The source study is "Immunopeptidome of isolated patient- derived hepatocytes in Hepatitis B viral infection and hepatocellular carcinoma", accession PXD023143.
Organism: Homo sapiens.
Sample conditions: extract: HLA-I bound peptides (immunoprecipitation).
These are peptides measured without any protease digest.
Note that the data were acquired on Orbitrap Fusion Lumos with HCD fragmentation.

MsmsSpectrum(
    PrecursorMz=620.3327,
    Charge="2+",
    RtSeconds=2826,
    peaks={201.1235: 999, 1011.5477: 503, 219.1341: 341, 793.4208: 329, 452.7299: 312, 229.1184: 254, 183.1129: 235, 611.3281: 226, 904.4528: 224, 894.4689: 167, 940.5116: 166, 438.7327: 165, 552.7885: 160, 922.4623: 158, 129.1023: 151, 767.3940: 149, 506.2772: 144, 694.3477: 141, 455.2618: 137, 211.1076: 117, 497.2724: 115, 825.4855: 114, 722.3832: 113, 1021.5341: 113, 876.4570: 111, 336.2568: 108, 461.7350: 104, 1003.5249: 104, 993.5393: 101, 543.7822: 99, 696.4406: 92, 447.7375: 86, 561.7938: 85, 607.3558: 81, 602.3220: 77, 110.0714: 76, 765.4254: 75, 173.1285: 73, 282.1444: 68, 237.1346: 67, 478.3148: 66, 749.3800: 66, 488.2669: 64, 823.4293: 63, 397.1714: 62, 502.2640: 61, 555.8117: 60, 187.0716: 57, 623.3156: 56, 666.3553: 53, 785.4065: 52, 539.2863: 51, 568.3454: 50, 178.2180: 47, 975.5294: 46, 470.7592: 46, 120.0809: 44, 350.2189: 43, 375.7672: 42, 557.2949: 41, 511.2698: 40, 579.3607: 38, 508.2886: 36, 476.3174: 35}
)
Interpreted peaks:
y2	219.1341
y4	455.2618
y5	568.3454
y6	696.4406
y7	825.4855
y8	940.5116
y8++	470.7592
y9	1011.5477
y9++	506.2772
y10++	555.8117
b2	229.1184
b7	785.4065
b8	922.4623
b8++	461.7350
b9	1021.5341
b9++	511.2698
b10++	561.7938
y9-H2O	993.5393
y9-H2O++	497.2724
b2-H2O	211.1076
b3-H2O	282.1444
b4-H2O	397.1714
b7-H2O	767.3940
b8-H2O	904.4528
b8-H2O++	452.7299
b9-H2O	1003.5249
b9-H2O++	502.2640
b10-H2O++	552.7885
a2	201.1235
a8	894.4689
precursor-H2O++	611.3281
internal AD	187.0716
internal HV	237.1346
internal LHV	350.2189
internal KLHV	478.3148
internal EKLH	508.2886
immonium H	110.0714
Likeliest peptide: EVADEKLHVTV (99%)
PTMs: none
Calculated mass: 1238.6507 Da
Precursor error: +0.1 ppm
Intensity explained: 69%
Backbone bonds with an ion: 10 of 10
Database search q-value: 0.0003
Protein: Protein kinase C alpha type (PRKCA, P17252)
Species: Homo sapiens
Precursor neutral mass: 1238.651 Da
Residues whose order the peaks leave open: none